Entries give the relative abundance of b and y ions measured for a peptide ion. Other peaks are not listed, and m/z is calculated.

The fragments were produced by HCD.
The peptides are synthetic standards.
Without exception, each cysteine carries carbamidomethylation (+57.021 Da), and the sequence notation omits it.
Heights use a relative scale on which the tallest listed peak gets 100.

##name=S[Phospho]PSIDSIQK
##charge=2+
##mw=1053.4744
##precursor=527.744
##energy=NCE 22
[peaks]
147.113   38 y1, 265.058   42 b2, 275.171   15 y2, 352.090   13 b3, 444.245   19 y8^2, 475.287   19 y4
580.201   8 b5, 590.314   100 y5, 703.398   58 y6, 790.430   48 y7
$$$$

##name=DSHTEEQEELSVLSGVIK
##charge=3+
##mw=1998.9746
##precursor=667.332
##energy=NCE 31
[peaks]
147.113   13 y1, 260.197   19 y2, 340.125   7 b3, 350.133   3 b6^2, 359.265   3 y3, 414.162   7 b7^2
416.287   18 y4, 441.173   9 b4, 478.683   19 b8^2, 503.319   46 y5, 543.205   16 b9^2, 570.215   17 b5
599.747   4 b10^2, 616.403   85 y6, 643.263   9 b11^2, 699.258   32 b6, 715.471   43 y7, 802.503   100 y8
827.317   31 b7, 915.587   31 y9, 956.359   43 b8, 1044.630   9 y10, 1085.402   55 b9, 1173.672   3 y11
1198.486   6 b10, 1285.518   1 b11
$$$$

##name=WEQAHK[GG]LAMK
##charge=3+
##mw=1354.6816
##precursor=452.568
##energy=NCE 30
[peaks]
147.113   71 y1, 278.153   46 y2, 316.129   11 b2, 326.646   1 b5^2, 349.190   41 y3, 352.710   2 y5^2
421.239   32 y6^2, 444.188   2 b3, 456.758   30 y7^2, 462.274   36 y4, 504.257   1 b7^2, 520.787   18 y8^2
539.775   4 b8^2, 585.308   100 y9^2, 605.295   6 b9^2, 652.284   5 b5, 704.412   34 y5, 841.471   21 y6
912.508   18 y7, 1007.506   2 b7
$$$$

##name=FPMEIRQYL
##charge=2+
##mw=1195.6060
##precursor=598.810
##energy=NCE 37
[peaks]
132.102   4 y1, 245.128   9 b2, 295.165   4 y2, 505.212   3 b4, 525.276   7 y8^2, 579.325   16 y4
692.409   42 y5, 821.452   56 y6, 952.492   100 y7, 1049.545   30 y8
$$$$